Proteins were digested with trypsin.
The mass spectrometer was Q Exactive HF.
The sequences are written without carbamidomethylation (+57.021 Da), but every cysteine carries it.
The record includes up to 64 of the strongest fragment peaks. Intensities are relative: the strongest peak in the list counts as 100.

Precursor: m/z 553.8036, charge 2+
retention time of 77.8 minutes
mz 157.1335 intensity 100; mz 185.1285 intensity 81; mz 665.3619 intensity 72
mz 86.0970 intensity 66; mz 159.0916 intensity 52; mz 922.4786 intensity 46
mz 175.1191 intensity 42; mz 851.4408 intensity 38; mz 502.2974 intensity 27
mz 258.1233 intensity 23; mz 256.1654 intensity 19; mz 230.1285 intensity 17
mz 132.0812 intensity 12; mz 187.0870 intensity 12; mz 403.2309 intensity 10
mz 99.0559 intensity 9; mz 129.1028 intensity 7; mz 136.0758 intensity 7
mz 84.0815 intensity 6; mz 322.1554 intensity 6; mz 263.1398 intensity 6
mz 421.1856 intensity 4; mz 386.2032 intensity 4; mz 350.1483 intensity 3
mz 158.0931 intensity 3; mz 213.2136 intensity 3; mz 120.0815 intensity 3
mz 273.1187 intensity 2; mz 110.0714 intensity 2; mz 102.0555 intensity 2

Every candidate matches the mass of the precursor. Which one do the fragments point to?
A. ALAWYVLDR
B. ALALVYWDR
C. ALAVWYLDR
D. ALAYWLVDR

Result: A, ALAWYVLDR.

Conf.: 0.99
Fragment assignments: 175.1191 = y1, 403.2309 = y3, 502.2974 = y4, 665.3619 = y5, 851.4408 = y6, 922.4786 = y7, 185.1285 = b2, 256.1654 = b3, 158.0931 = y1-NH3, 273.1187 = y2-NH3, 386.2032 = y3-NH3, 157.1335 = a2, 230.1285 = int AW-CO, 258.1233 = int AW, 263.1398 = int YV, 322.1554 = int WY-CO, 350.1483 = int WY, 421.1856 = int AWY, 86.0970 = L/I immonium, 136.0758 = Y immonium, 159.0916 = W immonium